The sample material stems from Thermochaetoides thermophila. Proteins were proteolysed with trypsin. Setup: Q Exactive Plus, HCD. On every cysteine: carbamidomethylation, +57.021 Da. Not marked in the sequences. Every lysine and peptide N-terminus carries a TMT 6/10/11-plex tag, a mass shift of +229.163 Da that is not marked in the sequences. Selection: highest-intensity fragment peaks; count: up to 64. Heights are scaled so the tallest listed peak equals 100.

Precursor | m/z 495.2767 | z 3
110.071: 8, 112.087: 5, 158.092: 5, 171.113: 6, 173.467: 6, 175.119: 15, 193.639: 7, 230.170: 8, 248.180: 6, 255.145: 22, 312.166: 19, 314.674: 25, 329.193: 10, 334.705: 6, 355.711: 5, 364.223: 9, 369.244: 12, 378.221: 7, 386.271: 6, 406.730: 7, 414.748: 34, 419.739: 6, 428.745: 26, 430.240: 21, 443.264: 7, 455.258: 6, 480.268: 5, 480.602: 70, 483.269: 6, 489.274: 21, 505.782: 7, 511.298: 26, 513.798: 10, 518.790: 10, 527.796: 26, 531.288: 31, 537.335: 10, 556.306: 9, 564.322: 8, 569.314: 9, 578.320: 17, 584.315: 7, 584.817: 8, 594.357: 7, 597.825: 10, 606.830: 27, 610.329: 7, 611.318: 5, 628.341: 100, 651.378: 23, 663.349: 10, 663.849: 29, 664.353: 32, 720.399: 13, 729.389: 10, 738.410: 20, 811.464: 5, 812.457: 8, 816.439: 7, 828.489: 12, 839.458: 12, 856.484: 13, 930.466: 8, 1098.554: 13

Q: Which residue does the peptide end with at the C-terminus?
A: R (arginine).

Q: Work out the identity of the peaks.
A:
y(1)	175.119
y(3)	329.193
y(4)	430.240
y(5)	531.288
y(6)	628.341
y(6)^2+	314.674
y(7)	729.389
y(10)	930.466
y(12)	1098.554
b(1)	386.271
b(1)^2+	193.639
b(5)^2+	334.705
b(6)^2+	378.221
b(7)	856.484
b(7)^2+	428.745
b(9)^2+	527.796
b(10)^2+	578.320
b(11)^2+	606.830
y(1)-17	158.092
y(2)-17	255.145
y(3)-17	312.166
y(6)-18	610.329
y(6)-17	611.318
b(3)-17	537.335
b(4)-17	594.357
b(5)-17	651.378
b(6)-17	738.410
b(7)-17	839.458
b(7)-18^2+	419.739
b(9)-18^2+	518.790
b(10)-18^2+	569.314
b(11)-18^2+	597.825
a(7)	828.489
precursor-18^3+	489.274
imm. R-17	112.087
intact tag	230.170

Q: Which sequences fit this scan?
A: RPAGGSTPTTGPR
Chance of being right: 99%
Alternatives: none in contention